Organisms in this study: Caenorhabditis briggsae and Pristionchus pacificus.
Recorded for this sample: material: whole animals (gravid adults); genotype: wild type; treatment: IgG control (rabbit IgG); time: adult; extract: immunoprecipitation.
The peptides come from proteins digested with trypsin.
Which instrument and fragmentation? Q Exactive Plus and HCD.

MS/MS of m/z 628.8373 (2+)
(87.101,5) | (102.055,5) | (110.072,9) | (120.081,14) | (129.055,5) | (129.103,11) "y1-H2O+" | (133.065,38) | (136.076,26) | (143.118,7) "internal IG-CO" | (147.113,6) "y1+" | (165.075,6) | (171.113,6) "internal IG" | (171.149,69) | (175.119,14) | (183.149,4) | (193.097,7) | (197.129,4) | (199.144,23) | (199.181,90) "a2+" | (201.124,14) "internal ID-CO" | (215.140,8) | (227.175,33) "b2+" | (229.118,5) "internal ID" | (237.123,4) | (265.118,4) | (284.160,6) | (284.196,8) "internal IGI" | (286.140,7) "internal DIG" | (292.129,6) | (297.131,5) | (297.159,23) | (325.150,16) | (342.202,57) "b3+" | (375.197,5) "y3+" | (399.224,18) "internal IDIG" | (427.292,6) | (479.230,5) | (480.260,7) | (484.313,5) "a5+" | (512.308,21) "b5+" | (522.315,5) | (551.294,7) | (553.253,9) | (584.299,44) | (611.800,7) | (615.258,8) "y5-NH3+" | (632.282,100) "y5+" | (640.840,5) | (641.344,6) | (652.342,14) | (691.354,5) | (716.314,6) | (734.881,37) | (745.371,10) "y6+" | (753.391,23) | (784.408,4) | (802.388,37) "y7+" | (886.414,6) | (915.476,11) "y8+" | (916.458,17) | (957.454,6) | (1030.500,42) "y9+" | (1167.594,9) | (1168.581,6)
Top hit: LIDIGIPC[Carbamidomethyl]NNK [0.99]
Modifications: carbamidomethylation on C8; Monoisotopic mass: 1255.6595 Da; Precursor error: +0.5 ppm; Bond coverage: 7 of 10; Source protein: Small ribosomal subunit protein uS2 (WBGene00114683, A0A2A6BAC6); Location: 156-166; Species: Pristionchus pacificus; Observed mass: 1255.660 Da; Stretches of unproven order: P7-C8